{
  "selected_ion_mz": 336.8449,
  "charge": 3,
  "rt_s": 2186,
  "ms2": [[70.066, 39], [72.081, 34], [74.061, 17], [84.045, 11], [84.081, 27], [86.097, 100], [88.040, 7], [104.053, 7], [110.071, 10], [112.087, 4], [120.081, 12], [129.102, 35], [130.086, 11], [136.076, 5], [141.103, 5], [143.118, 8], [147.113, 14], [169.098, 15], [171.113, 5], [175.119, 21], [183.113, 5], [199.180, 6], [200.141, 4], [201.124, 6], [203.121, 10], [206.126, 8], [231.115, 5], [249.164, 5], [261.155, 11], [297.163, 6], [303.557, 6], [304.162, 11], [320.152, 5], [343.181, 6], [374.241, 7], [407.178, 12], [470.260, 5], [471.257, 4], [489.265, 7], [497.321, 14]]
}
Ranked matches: {"KMM[Oxidation]LDLNK": 0.65, "KM[Oxidation]MLDLNK": 0.35}
The doubt is over which residue is modified.
From protein: Trifunctional enzyme subunit beta, mitochondrial (HADHB, O46629)
Protein positions: 182-189
Labelled peaks (first sequence): y1++ = 74.061, imm(K-NH3) = 84.081, imm(L/I) = 86.097, imm(D) = 88.040, imm(M) = 104.053, y1-H2O = 129.102, y1-NH3 = 130.086, y1 = 147.113, y2 = 261.155, b3-CH4SO = 343.181, y3 = 374.241, b3 = 407.178, y4-H2O = 471.257, y4 = 489.265

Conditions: Sampled organism(s): Bos taurus. Recorded for this sample: strain: German Holstein; material: kidney cortex and medulla; medium: total mixed ration, 15% crude protein. Digestion of the proteins employed trypsin. Instrument for these spectra: Q Exactive HF.